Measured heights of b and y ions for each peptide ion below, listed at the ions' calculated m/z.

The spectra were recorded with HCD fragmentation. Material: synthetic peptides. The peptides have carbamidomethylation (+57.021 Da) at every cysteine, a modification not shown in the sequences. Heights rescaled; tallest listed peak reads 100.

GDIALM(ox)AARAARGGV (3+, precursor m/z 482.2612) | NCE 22
• 173.056:4 (b2)
• 286.140:13 (b3)
• 343.706:1 (y7++)
• 357.177:7 (b4)
• 379.225:2 (y8++)
• 414.744:3 (y9++)
• 470.261:2 (b5)
• 488.261:17 (y10++)
• 544.803:59 (y11++)
• 580.322:100 (y12++)
• 636.864:14 (y13++)

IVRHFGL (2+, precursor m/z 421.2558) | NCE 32
• 132.102:37 (y1)
• 189.123:26 (y2)
• 213.160:8 (b2)
• 253.664:15 (b4++)
• 327.198:9 (b5++)
• 336.192:8 (y3)
• 355.708:22 (b6++)
• 364.714:27 (y6++)
• 369.261:52 (b3)
• 473.251:9 (y4)
• 506.320:100 (b4)
• 629.352:55 (y5)
• 653.388:10 (b5)
• 710.410:13 (b6)
• 728.420:78 (y6)

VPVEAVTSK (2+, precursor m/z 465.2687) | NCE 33
• 147.113:14 (y1)
• 197.128:35 (b2)
• 234.145:13 (y2)
• 296.197:1 (b3)
• 335.193:25 (y3)
• 415.735:100 (y8++)
• 425.239:2 (b4)
• 434.261:8 (y4)
• 496.277:8 (b5)
• 505.298:19 (y5)
• 634.341:76 (y6)
• 733.409:52 (y7)
• 830.462:21 (y8)

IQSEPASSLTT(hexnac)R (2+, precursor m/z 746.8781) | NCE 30
• 175.119:2 (y1)
• 242.150:60 (b2)
• 329.182:14 (b3)
• 458.225:10 (b4)
• 479.246:1 (y2)
• 518.269:3 (y8++)
• 580.294:4 (y3)
• 693.378:2 (y4)
• 780.410:4 (y5)
• 867.442:6 (y6)
• 938.479:4 (y7)
• 1035.532:100 (y8)
• 1164.574:9 (y9)
• 1251.606:61 (y10)

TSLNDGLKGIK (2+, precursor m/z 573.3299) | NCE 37
• 147.113:35 (y1)
• 189.087:61 (b2)
• 260.197:6 (y2)
• 302.171:3 (b3)
• 308.213:2 (y6++)
• 317.218:38 (y3)
• 365.727:2 (y7++)
• 416.214:2 (b4)
• 422.748:17 (y8++)
• 445.313:32 (y4)
• 479.290:19 (y9++)
• 522.806:14 (y10++)
• 531.241:3 (b5)
• 558.397:7 (y5)
• 615.419:59 (y6)
• 701.346:1 (b7)
• 730.446:51 (y7)
• 844.489:100 (y8)
• 886.463:9 (b9)
• 957.573:37 (y9)
• 999.547:2 (b10)
• 1044.605:10 (y10)

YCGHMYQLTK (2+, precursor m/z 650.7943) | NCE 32
• 147.113:69 (y1)
• 248.160:69 (y2)
• 324.101:39 (b2)
• 361.245:27 (y3)
• 381.123:7 (b3)
• 460.737:25 (y7++)
• 470.676:12 (b7++)
• 489.247:28 (y8++)
• 489.303:9 (y4)
• 518.182:20 (b4)
• 569.263:89 (y9++)
• 577.742:8 (b9++)
• 649.222:32 (b5)
• 652.366:41 (y5)
• 783.407:48 (y6)
• 812.285:24 (b6)
• 920.466:24 (y7)
• 940.344:37 (b7)
• 977.487:100 (y8)
• 1053.428:27 (b8)
• 1137.518:19 (y9)
• 1154.476:5 (b9)